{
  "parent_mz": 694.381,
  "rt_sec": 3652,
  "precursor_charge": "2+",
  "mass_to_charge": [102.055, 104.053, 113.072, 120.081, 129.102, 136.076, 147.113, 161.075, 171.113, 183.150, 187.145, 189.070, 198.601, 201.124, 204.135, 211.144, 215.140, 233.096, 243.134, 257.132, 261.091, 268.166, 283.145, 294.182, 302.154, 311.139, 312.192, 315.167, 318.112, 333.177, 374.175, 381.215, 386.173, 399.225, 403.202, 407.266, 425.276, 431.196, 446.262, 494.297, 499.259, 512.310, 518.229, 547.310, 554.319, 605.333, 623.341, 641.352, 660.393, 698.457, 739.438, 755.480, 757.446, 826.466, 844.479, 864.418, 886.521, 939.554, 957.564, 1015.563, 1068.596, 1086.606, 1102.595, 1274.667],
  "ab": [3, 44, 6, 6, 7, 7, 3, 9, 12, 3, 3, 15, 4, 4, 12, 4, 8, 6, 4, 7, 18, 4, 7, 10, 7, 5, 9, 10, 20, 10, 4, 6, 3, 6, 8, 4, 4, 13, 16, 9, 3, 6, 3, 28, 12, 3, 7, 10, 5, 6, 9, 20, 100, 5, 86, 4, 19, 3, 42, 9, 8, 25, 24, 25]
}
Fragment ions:
147.113 y1 +K
204.135 y2 +G
333.177 y3 +E
446.262 y4 +L
547.310 y5 +T
660.393 y6 +L
757.446 y7 +P
844.479 y8 +S
957.564 y9 +L
1086.606 y10 +E
1274.667 y12 +GM
171.113 b2 +IG
302.154 b3 +M
431.196 b4 +E
129.102 y1-H2O
315.167 y3-H2O
739.438 y7-H2O
826.466 y8-H2O
939.554 y9-H2O
1068.596 y10-H2O
403.202 a4
161.075 internal GM-CO
183.150 internal PL-CO
187.145 internal LT-CO
189.070 internal GM
201.124 internal LS
211.144 internal PL
215.140 internal LT
233.096 internal ME-CO
243.134 internal EL
261.091 internal ME
294.182 internal PLT-H2O
312.192 internal PLT
318.112 internal GME
374.175 internal MEL
399.225 internal SPLT
425.276 internal PLTL
554.319 internal PLTLE
102.055 imm(E)
104.053 imm(M)
Peptide candidates:
1) IGMELSPLTLEGK (firm)
PTMs: none | Matched intensity: 77% | Bond coverage: 12 of 12 | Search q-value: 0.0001 | Protein match: Uncharacterized protein (FUT82_14265, A0A0B7GWS4) | Observed mass: 1386.747 Da

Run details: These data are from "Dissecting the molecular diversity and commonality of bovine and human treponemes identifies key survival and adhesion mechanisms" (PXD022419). Proteolysis: trypsin. The mass spectrometer was Q Exactive.